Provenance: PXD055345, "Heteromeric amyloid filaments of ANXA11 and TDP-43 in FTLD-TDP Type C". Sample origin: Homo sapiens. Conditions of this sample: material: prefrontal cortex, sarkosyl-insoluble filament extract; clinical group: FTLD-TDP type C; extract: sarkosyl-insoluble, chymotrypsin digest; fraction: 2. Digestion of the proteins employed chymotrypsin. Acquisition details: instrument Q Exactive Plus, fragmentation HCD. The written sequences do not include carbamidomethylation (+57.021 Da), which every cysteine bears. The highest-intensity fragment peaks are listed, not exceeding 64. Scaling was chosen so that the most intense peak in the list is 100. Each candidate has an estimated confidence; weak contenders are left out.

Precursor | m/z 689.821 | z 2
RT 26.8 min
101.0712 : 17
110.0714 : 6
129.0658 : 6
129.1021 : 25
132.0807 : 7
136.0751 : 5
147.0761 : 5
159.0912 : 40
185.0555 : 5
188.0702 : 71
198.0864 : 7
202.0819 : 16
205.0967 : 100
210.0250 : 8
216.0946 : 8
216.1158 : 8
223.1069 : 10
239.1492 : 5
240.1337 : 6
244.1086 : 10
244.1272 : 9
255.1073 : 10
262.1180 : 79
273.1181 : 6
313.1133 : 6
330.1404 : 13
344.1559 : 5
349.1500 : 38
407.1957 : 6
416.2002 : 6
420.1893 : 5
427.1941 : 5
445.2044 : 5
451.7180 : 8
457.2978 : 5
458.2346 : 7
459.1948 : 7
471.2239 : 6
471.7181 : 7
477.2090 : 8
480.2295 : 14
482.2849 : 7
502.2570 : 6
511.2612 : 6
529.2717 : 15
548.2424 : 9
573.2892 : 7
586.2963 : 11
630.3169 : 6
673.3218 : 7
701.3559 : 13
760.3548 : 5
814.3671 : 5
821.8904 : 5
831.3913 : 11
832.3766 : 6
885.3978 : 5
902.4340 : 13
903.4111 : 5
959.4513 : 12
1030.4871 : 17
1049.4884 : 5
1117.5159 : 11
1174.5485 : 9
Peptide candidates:
1. SNQKAGSSAAGASGW: 99%
Protein's organism: Homo sapiens
Fragment matches: imm Q (101.0712), internal AG (129.0658), imm W (159.0912), b2-NH3 (185.0555), b2 (202.0819), y1 (205.0967), y2-H2O (244.1086), y2 (262.1180), internal GASG (273.1181), b3-NH3 (313.1133), b3 (330.1404), y3 (349.1500), b9-H2O++ (407.1957), b9++ (416.2002), y4 (420.1893), b10++ (451.7180), b4 (458.2346), y5-H2O (459.1948), b11-H2O++ (471.2239), b11-NH3++ (471.7181), y5 (477.2090), b11++ (480.2295), b5-H2O (511.2612), b5 (529.2717), y6 (548.2424), b6 (586.2963), b7 (673.3218), b8 (760.3548), b9-NH3 (814.3671), b9 (831.3913), b10-NH3 (885.3978), b10 (902.4340), b11 (959.4513), b12 (1030.4871), y12 (1049.4884), b13 (1117.5159), b14 (1174.5485)